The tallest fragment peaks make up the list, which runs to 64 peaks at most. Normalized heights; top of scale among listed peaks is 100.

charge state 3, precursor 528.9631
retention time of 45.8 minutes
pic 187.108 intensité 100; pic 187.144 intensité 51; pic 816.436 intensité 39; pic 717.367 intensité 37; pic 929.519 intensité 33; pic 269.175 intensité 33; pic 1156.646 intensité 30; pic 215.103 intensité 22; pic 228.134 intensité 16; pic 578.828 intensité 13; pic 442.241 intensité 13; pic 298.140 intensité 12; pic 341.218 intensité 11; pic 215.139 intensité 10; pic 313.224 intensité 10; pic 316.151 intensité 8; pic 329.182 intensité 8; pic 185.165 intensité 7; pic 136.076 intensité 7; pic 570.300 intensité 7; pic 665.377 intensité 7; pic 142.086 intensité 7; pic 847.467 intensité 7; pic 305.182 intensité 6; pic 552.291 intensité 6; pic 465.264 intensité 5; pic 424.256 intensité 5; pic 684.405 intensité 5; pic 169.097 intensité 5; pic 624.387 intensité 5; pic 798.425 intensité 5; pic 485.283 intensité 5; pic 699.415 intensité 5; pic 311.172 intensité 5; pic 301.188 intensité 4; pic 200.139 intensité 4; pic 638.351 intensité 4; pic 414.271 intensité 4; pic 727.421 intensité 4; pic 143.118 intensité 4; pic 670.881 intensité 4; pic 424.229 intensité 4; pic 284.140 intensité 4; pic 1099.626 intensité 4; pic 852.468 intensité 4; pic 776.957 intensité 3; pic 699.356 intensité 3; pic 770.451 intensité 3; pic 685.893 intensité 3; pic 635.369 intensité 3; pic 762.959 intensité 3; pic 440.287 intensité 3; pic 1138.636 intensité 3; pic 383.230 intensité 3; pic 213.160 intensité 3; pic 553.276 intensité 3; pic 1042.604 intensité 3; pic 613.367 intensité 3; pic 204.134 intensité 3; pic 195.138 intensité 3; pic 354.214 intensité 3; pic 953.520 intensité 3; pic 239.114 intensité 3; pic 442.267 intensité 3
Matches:
* DVTIGGIIVFQHTGK	confident
PTMs: none | Chemical formula: C72H117N19O21 | Calculated monoisotopic mass: 1583.8671 Da | Source protein: 26S proteasome non-ATPase regulatory subunit 1 (Rpn2, Q9V3P6) | Measured neutral mass: 1583.867 Da
Peak assignments:
187.11	a2+
187.14	int. TI-CO
816.44	y7+
717.37	y6+
929.52	y8+
1156.65	y11+
215.10	b2+
228.13	int. IGG
578.83	y11++
442.24	y4+
298.14	b3-H2O+
341.22	int. IGGI
215.14	int. TI
316.15	b3+
329.18	int. TIGG
185.17	int. IV-CO
570.30	y5+
305.18	y3+
552.29	y5-H2O+
465.26	y8++
798.43	y7-H2O+
638.35	b7-H2O+
424.23	y4-H2O+
1099.63	y10+
699.36	y6-H2O+
685.89	y13++
635.37	y12++
1138.64	y11-H2O+
213.16	int. IV
553.28	y5-NH3+
1042.60	y9+
204.13	y2+
239.11	int. HT

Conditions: The sample is from Drosophila melanogaster. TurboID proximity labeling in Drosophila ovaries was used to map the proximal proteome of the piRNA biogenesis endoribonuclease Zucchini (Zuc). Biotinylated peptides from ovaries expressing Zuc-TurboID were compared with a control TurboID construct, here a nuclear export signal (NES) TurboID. Sample conditions: material: ovary; genotype: transgenic Zucchini-TurboID; treatment: bait: Zucchini-TurboID; extract: streptavidin-enriched biotinylated peptides. enzyme=trypsin. Instrument and fragmentation method: Orbitrap Eclipse, HCD.